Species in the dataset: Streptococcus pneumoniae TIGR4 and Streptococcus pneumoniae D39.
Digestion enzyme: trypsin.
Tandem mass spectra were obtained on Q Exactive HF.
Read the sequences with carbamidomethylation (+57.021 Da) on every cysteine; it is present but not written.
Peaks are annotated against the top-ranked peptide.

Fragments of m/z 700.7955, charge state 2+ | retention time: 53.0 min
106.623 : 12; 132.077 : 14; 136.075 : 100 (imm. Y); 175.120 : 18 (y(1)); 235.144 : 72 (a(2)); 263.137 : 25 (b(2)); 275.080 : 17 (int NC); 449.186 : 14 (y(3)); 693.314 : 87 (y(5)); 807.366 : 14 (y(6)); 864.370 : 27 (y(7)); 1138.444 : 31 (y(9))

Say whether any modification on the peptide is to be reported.
No.

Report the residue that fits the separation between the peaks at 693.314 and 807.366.
Delta = 114.052; match: asparagine (N) (residue mass 114.043).

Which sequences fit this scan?
* YVNCGNPFCNR (prob. 0.99)

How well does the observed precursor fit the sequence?
That is an error of +0.2 ppm, since the calculated m/z is 700.7953.

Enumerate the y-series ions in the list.
y1, y3, y5, y6, y7 and y9.

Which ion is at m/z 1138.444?
The signal at m/z 1138.444 corresponds to y(9), namely the last 9 residues (NCGNPFCNR), charge 1+.